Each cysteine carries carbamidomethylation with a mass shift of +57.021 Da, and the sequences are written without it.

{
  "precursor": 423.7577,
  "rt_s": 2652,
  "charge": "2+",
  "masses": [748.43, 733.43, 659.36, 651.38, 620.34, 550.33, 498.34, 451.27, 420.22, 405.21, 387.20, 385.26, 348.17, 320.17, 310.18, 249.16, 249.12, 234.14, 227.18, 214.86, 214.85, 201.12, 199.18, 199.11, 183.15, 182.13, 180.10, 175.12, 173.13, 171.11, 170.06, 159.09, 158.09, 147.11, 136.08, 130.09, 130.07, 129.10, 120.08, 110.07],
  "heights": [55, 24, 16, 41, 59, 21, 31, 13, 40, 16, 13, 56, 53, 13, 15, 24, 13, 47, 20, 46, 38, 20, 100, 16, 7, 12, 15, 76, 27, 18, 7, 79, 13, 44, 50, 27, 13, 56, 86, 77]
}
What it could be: {"IISLWSK": "very high, 98%"}
Mods: none | Elemental formula: C41H67N9O10 | Intensity explained: 36% | Backbone bonds with an ion: 5 of 6 | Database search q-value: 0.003 | From protein: GRAM domain-containing protein 2B (GRAMD2B, Q96HH9) | Taxon: Homo sapiens
Identified fragments:
y1 147.11
y2 234.14
y3 420.22
y5 620.34
y6 733.43
b2 227.18
y1-H2O 129.10
y1-NH3 130.09
a2 199.18
int(SLW) 387.20
Imm-W 159.09

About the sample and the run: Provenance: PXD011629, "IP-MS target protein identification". Recorded for this sample: material: SDS-PAGE gel band of immunoprecipitate; treatment: immunoprecipitation with monoclonal antibody; extract: antibody pull-down, in-gel digest. The proteins had been digested by trypsin. Peptides were fragmented with HCD.